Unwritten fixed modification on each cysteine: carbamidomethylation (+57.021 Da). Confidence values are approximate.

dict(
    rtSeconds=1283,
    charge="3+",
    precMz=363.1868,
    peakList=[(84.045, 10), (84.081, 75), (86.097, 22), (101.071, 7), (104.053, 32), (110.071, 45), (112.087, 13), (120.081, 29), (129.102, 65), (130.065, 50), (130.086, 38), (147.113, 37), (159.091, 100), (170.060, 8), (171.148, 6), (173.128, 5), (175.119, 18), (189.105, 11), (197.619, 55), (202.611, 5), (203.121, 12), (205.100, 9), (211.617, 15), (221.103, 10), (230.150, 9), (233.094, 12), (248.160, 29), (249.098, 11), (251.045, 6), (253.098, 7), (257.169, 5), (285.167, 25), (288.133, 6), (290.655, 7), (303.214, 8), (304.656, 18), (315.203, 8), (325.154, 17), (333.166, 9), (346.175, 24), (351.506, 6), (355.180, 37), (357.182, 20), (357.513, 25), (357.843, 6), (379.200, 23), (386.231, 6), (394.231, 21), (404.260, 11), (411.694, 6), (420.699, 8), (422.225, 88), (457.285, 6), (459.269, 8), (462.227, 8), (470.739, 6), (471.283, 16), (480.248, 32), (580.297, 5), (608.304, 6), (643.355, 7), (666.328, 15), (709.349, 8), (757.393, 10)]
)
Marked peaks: y1 +K at 147.113 | y2 +T at 248.160 | y3 +M at 379.200 | y4 +T at 480.248 | y5 +W at 666.328 | b2 +RQ at 285.167 | b3 +H at 422.225 | b3^2 at 211.617 | b4 +W at 608.304 | b4^2 at 304.656 | b5 +T at 709.349 | b5^2 at 355.180 | b6^2 +M at 420.699 | y1-H2O at 129.102 | y1-NH3 at 130.086 | y2-H2O at 230.150 | y5-NH3^2 at 325.154 | b3-H2O^2 at 202.611 | b5-H2O^2 at 346.175 | b6-H2O^2 at 411.694 | a2 at 257.169 | a3 at 394.231 | parent-H2O^3 at 357.182 | parent-NH3^3 at 357.513 | int. TM-CO at 205.100 | int. TM at 233.094 | int. WT at 288.133 | imm. Q-NH3 at 84.045 | imm. K-NH3 at 84.081 | imm. Q at 101.071 | imm. M at 104.053 | imm. H at 110.071 | imm. R-NH3 at 112.087 | imm. W at 159.091
Interpretation: RQHWTMTK
Confidence: 99%
Modifications: none; Monoisotopic mass: 1086.5393 Da; Precursor mass error: -0.7 ppm; Explained intensity: 70%; Backbone bonds with an ion: 6 of 7; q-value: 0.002; Source protein: Transcription intermediary factor 1-beta (TRIM28, Q13263); Peptide ends: one end was not made by the enzyme; Stretches of unproven order: R1-Q2

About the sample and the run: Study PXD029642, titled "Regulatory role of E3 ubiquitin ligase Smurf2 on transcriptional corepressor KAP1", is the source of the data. Species: Homo sapiens. Recorded for this sample: strain: HEK293T; material: cells; genotype: FLAG-KAP1 overexpression. Digestion was done with trypsin. The instrument in this experiment was Q Exactive; ions were fragmented by HCD.